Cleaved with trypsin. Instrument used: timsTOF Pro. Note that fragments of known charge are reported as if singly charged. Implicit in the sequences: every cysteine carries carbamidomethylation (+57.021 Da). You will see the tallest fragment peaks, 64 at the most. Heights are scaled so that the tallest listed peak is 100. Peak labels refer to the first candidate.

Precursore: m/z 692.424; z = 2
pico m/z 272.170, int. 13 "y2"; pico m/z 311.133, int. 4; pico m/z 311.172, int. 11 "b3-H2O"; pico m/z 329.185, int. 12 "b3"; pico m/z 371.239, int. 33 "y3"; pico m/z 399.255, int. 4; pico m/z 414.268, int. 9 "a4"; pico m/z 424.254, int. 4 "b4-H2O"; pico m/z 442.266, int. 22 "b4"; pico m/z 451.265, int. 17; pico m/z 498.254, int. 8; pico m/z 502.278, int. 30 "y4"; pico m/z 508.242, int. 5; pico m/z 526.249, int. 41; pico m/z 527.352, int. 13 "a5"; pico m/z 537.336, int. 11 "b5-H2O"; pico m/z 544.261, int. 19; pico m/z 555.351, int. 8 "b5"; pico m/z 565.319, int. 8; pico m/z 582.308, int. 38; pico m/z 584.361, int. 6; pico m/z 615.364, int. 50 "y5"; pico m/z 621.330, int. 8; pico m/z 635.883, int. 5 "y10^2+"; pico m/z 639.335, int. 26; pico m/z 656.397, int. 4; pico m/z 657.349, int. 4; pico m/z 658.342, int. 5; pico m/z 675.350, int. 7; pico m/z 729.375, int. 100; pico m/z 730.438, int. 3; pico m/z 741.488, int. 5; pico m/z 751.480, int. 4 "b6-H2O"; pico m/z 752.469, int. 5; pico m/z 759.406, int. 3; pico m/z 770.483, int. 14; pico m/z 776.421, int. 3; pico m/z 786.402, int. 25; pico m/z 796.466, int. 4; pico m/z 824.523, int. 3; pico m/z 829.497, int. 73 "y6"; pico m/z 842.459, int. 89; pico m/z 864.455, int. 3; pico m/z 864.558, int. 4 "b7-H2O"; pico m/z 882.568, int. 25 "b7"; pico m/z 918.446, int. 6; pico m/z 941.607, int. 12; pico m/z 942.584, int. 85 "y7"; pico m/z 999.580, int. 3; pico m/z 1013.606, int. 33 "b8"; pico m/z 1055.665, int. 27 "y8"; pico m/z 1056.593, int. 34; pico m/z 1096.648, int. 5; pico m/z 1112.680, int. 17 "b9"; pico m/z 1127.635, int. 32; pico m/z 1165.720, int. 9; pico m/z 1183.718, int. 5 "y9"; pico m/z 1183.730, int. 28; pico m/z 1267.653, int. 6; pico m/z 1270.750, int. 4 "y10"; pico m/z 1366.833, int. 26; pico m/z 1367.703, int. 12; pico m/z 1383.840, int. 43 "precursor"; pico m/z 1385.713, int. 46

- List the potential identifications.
  LSQILK(+86.04)IMVPR (0.90)